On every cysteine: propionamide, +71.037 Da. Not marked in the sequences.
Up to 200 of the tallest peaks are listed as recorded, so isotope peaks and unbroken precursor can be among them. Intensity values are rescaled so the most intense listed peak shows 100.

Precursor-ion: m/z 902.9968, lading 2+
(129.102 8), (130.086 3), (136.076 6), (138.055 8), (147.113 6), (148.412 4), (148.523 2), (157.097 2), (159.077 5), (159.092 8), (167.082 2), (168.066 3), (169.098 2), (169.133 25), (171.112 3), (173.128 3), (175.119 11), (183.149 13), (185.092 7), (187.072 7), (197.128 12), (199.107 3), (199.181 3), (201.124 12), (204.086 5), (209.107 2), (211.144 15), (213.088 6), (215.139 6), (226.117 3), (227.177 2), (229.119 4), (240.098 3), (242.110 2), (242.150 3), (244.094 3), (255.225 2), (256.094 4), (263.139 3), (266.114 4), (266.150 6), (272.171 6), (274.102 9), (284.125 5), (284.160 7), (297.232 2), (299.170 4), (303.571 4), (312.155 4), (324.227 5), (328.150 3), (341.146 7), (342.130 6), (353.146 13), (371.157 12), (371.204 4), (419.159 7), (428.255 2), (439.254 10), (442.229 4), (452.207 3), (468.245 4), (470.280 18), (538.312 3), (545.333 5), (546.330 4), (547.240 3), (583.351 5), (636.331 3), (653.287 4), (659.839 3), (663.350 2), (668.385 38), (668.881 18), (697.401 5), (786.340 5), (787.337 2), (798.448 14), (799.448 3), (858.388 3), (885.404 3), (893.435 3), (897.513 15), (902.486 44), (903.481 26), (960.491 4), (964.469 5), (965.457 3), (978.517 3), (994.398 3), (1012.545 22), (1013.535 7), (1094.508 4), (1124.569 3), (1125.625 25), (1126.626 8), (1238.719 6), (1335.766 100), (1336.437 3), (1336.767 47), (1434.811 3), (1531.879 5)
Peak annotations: 175.119 -> y1; 272.171 -> y2; 470.280 -> y4; 583.351 -> y5; 697.401 -> y6; 798.448 -> y7; 897.513 -> y8; 1012.545 -> y9; 1125.625 -> y10; 1238.719 -> y11; 1335.766 -> y12; 668.385 -> y12++; 1531.879 -> y14; 187.072 -> b2; 274.102 -> b3; 371.157 -> b4; 256.094 -> b3-H2O; 353.146 -> b4-H2O; 452.207 -> b5-H2O; 159.077 -> a2; 157.097 -> int(SP-CO); 167.082 -> int(SP-H2O); 169.133 -> int(PV-CO); 171.112 -> int(PT-CO); 173.128 -> int(VT-CO); 183.149 -> int(PL-CO); 185.092 -> int(SP); 197.128 -> int(PV); 199.107 -> int(PT); 199.181 -> int(LL-CO); 201.124 -> int(VT); 211.144 -> int(PL); 227.177 -> int(LL); 229.119 -> int(LD); 266.150 -> int(SPV-H2O); 284.160 -> int(SPV); 324.227 -> int(PLL); 439.254 -> int(PLLD); 668.881 -> y12++ M+1; 799.448 -> y7 M+1; 1126.626 -> y10 M+1; 1336.767 -> y12 M+1
Leading candidate: DASPVPLLDVTNLPTPR
P(correct): 99%
Mods: none; Chemical formula: C80H133N21O26; Calculated monoisotopic mass: 1803.9731 Da; Precursor error: +3.3 ppm; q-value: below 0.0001; From protein: Exocyst complex component Sec8 (EXOC4, A6QLD1); Protein positions: 224-240; Organism: Bos taurus; Stretches of unproven order: D1-A2, P14-T15

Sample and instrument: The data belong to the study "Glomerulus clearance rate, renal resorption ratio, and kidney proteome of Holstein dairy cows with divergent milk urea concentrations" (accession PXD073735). The sample material stems from Bos taurus. Peptides were produced with trypsin as the protease. Mass spectrometer: Q Exactive HF.